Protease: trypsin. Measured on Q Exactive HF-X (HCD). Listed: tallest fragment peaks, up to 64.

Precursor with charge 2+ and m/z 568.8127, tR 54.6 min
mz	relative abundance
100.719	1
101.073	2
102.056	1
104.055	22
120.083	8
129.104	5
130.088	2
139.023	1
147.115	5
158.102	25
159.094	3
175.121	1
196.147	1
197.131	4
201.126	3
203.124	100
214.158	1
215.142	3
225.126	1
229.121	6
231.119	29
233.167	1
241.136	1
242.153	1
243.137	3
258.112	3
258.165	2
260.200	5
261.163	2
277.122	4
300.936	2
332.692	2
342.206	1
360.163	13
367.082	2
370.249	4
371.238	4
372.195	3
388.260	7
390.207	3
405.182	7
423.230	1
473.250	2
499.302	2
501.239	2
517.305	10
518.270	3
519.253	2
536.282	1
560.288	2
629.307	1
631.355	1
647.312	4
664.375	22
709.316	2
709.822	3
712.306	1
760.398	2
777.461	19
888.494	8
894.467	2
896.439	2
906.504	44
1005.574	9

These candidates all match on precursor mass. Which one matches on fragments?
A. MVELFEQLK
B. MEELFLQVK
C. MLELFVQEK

Answer: A, MVELFEQLK. Counting the matched b and y ions gives 12 for A, 2 for B and 2 for C.

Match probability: 0.99
Peaks accounted for:
* 203.124 = a_2
* 906.504 = y_7
* 231.119 = b_2
* 664.375 = y_5
* 104.055 = Imm-M
* 777.461 = y_6
* 360.163 = b_3
* 517.305 = y_4
* 1005.574 = y_8
* 888.494 = y_7-H2O
* 120.083 = Imm-F
* 388.260 = y_3
* 405.182 = int(FEQ)
* 229.121 = int(VE)
* 129.104 = y_1-H2O
* 147.115 = y_1
* 260.200 = y_2
* 277.122 = int(FE)
* 370.249 = y_3-H2O
* 371.238 = y_3-NH3
* 518.270 = int(LFEQ)
* 201.126 = int(VE-CO)
* 215.142 = int(EL-CO)
* 390.207 = int(ELF)
* 258.112 = int(EQ)
* 243.137 = int(EL)
* 372.195 = int(ELF-H2O)
* 519.253 = int(ELFE)
* 130.088 = y_1-NH3
* 261.163 = int(LF)
* 473.250 = b_4
* 332.692 = y_5 2+
* 101.073 = Imm-Q
* 342.206 = int(VEL)
* 102.056 = Imm-E
* 233.167 = int(LF-CO)
* 214.158 = int(QL-CO)
* 242.153 = int(QL)
* 225.126 = int(EL-H2O)